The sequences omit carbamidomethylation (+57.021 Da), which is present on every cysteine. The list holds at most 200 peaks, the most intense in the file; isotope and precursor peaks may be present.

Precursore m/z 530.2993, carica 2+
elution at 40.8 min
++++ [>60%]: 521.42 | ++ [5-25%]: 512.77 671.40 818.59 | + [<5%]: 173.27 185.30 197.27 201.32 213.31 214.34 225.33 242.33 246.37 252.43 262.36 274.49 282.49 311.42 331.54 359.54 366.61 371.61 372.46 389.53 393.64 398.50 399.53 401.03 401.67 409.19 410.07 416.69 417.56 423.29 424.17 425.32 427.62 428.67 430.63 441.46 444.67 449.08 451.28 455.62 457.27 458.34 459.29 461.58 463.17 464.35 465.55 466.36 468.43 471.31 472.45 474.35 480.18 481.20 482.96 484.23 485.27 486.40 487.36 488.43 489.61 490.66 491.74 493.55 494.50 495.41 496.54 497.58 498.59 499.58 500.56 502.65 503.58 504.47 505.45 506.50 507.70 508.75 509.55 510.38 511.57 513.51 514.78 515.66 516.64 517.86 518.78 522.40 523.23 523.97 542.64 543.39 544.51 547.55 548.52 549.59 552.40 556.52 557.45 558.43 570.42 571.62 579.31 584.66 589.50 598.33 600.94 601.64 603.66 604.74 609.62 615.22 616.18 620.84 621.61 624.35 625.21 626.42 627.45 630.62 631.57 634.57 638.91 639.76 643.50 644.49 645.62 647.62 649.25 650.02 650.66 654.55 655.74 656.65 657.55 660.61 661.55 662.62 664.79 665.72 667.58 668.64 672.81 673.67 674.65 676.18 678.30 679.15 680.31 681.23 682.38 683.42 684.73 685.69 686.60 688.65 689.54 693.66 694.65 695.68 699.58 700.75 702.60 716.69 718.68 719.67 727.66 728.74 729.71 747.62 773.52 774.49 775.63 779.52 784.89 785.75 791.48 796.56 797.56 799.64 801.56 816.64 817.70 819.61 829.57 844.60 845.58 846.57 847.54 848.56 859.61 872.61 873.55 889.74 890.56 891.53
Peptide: QIFNGTFVK(+6)
Confidence: very strong
Modifications: a heavy SILAC label on K9 | Monoisotopic mass: 1058.5856 Da | Cleavages seen: 3 of 8
Peak assignments:
410.07	y7++
486.40	b4-NH3
487.36	b4-NH3 isotope
521.42	precursor-H2O++
557.45	y5
558.43	y5 isotope
671.40	y6
818.59	y7
819.61	y7 isotope
890.56	b8-NH3
891.53	b8-NH3 isotope

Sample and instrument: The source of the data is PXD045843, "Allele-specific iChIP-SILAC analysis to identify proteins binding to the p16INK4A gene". Sample from Homo sapiens. Recorded for this sample: strain: HCT116; material: cells; treatment: anti-FLAG immunoprecipitation (iChIP of p16INK4A locus). The sample was digested using trypsin. The peptide ions were fragmented by CID; the mass spectrometer was LTQ Orbitrap Velos. Fragment m/z values are accurate only to about 0.5.